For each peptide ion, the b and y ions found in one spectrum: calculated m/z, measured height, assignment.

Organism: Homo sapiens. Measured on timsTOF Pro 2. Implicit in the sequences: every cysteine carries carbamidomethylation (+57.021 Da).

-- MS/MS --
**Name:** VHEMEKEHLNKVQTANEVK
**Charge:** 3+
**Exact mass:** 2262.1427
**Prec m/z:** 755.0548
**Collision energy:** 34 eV
MZ, rel. int., Annotation
246.181, 0.38, y2
366.177, 0.10, b3
375.224, 0.26, y3
489.267, 0.40, y4
497.218, 0.75, b4
510.732, 0.37, b8 2+
560.304, 0.25, y5
565.812, 0.36, y10 2+
622.354, 0.10, y11 2+
624.296, 0.38, b10 2+
626.260, 0.50, b5
661.352, 0.31, y6
688.343, 0.10, b11 2+
690.883, 0.12, y12 2+
754.355, 0.46, b6
755.405, 0.54, y13 2+
789.410, 0.52, y7
801.906, 0.41, b13 2+
888.479, 0.26, y8
944.970, 0.44, b16 2+
949.494, 0.33, y16 2+
1009.492, 1.00, b17 2+
1014.015, 0.26, y17 2+
1059.026, 0.24, b18 2+
1130.616, 0.45, y10
1243.700, 0.10, y11

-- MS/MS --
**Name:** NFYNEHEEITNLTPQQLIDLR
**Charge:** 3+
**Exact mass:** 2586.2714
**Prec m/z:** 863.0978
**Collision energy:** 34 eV
MZ, rel. int., Annotation
491.788, 1.00, y8 2+
542.311, 0.44, y9 2+
598.854, 0.96, y10 2+
629.398, 0.33, y5
639.275, 0.55, b10 2+
696.297, 0.29, b11 2+
752.839, 0.77, b12 2+
803.363, 0.31, b13 2+
982.568, 0.32, y8

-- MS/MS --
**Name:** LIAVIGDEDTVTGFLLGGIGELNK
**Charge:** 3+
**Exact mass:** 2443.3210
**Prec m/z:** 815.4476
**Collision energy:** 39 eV
MZ, rel. int., Annotation
227.175, 0.39, b2
261.156, 0.49, y2
298.213, 0.78, b3
337.198, 0.65, y6 2+
374.240, 0.49, y3
397.281, 0.81, b4
503.282, 0.49, y4
510.365, 0.28, b5
560.304, 0.90, y5
567.386, 0.74, b6
609.348, 0.65, y12 2+
673.388, 0.50, y6
682.413, 0.62, b7
730.409, 1.00, y7
787.431, 0.91, y8
811.456, 0.20, b8
900.515, 0.50, y9
926.483, 0.48, b9
1013.599, 0.50, y10
1024.531, 0.34, y20 2+
1027.531, 0.11, b10
1160.667, 0.37, y11
1217.689, 0.35, y12
1227.647, 0.10, b12
1284.668, 0.43, b13
1318.737, 0.10, y13
1431.737, 0.26, b14

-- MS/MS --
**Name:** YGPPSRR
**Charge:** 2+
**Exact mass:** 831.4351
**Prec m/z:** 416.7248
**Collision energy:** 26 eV
MZ, rel. int., Annotation
331.220, 0.56, y2
415.198, 1.00, b4
418.252, 0.81, y3
515.305, 0.41, y4
612.358, 0.20, y5
669.379, 0.19, y6

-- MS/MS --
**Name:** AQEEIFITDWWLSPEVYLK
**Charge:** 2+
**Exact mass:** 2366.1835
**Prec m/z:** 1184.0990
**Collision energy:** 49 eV
MZ, rel. int., Annotation
423.260, 0.77, y3
522.329, 0.88, y4
571.272, 0.36, b5
718.341, 0.17, b6
748.424, 0.80, y6
831.425, 0.17, b7
835.456, 0.17, y7
948.540, 0.17, y8
1134.619, 0.55, y9
1435.726, 1.00, y11

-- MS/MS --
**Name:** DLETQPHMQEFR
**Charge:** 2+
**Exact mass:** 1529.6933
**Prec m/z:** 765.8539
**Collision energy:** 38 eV
MZ, rel. int., Annotation
322.187, 0.29, y2
358.161, 0.50, b3
459.209, 1.00, b4
579.289, 0.77, y4
710.329, 0.30, y5
944.441, 0.58, y7
1072.499, 0.26, y8
1173.547, 0.30, y9
1209.521, 0.14, b10

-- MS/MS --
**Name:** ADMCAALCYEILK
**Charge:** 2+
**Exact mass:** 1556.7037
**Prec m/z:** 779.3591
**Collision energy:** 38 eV
MZ, rel. int., Annotation
478.142, 0.72, b4
502.324, 0.45, y4
549.180, 0.79, b5
620.217, 0.48, b6
665.387, 0.86, y5
825.417, 0.38, y6
938.502, 1.00, y7
1009.539, 0.45, y8
1080.576, 0.86, y9
1240.606, 0.38, y10

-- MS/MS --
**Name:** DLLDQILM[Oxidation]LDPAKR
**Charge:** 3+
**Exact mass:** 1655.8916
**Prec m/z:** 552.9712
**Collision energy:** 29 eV
MZ, rel. int., Annotation
471.304, 1.00, y4
480.271, 0.17, y8 2+
536.813, 0.94, y9 2+
586.331, 0.69, y5
699.415, 0.19, y6
714.898, 0.17, y12 2+
846.450, 0.64, y7
959.534, 0.50, y8
1072.618, 0.17, y9

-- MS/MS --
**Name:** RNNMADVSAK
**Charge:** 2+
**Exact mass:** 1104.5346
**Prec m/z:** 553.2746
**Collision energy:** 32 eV
MZ, rel. int., Annotation
305.182, 0.93, y3
587.272, 1.00, b5
702.299, 0.33, b6
801.367, 0.33, b7
835.398, 0.33, y8
959.436, 0.33, b9

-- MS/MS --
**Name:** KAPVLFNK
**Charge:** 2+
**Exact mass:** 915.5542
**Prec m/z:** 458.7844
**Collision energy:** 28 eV
MZ, rel. int., Annotation
261.156, 0.76, y2
408.224, 0.38, y3
521.308, 1.00, y4
620.377, 0.76, y5
717.429, 0.74, y6
788.466, 0.59, y7